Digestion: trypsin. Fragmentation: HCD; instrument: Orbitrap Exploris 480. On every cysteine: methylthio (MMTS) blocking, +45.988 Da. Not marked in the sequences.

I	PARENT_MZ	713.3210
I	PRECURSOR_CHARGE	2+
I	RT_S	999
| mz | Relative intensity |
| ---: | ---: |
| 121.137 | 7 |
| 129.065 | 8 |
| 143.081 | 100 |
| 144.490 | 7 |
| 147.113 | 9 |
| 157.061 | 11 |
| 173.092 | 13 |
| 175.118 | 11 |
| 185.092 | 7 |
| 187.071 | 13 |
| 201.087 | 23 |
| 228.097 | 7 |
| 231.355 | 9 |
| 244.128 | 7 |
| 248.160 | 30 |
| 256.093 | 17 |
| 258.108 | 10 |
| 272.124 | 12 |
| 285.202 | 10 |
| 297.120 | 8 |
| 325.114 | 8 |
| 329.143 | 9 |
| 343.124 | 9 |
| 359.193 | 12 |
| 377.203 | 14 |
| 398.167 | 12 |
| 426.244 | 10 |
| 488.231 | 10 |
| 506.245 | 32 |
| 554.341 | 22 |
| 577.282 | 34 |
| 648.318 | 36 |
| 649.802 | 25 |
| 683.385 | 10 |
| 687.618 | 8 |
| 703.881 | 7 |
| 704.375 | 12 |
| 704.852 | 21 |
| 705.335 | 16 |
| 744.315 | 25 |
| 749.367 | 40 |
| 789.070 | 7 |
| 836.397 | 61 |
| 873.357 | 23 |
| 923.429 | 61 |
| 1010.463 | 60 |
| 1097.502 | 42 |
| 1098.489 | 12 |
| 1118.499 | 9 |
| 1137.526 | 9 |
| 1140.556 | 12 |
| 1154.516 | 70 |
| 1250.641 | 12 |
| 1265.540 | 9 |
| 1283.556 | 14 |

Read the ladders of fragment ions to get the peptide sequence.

Precursor record: m/z 713.3210 | charge 2+ | neutral mass 1424.627 Da.

y ions, from the C-terminus, starting at water plus a proton (19.018):
y1 147.113: +128.095 = K
y2 248.160: +101.047 = T
y3 377.203: +129.043 = E
y4 506.245: +129.042 = E
y5 577.282: +71.037 = A
y6 648.318: +71.036 = A
y7 749.367: +101.049 = T
y8 836.397: +87.030 = S
y9 923.429: +87.032 = S
y10 1010.463: +87.034 = S
y11 1097.502: +87.039 = S
y12 1154.516: +57.014 = G
y13 1283.556: +129.040 = E
What is left from the last y ion to MH+: 142.08 = perhaps A + A

b ions, from the N-terminus, starting at a proton (1.007):
b2 143.081: +142.074 = perhaps A + A
b3 272.124: +129.043 = E
b4 329.143: +57.019 = G

So far the sequence reads {142.074}EGSSSSTAAEETK, with masses in place of the unread parts.

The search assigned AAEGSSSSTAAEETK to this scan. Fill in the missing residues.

142.074 = AA (calculated 142.074)
Whole peptide: calculated 1424.627 Da, measured 1424.627.

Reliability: 0.99
Peak annotations:
| m/z | ion |
|---|---|
| 143.08 | b2 |
| 147.11 | y1 |
| 173.09 | int. TA |
| 187.07 | int. EG |
| 201.09 | int. AE |
| 244.13 | a3 |
| 248.16 | y2 |
| 258.11 | int. AEG |
| 272.12 | b3 |
| 329.14 | b4 |
| 359.19 | y3-H2O |
| 377.20 | y3 |
| 398.17 | b5-H2O |
| 488.23 | y4-H2O |
| 506.25 | y4 |
| 577.28 | y5 |
| 648.32 | y6 |
| 749.37 | y7 |
| 836.40 | y8 |
| 923.43 | y9 |
| 1010.46 | y10 |
| 1097.50 | y11 |
| 1154.52 | y12 |
| 1265.54 | y13-H2O |
| 1283.56 | y13 |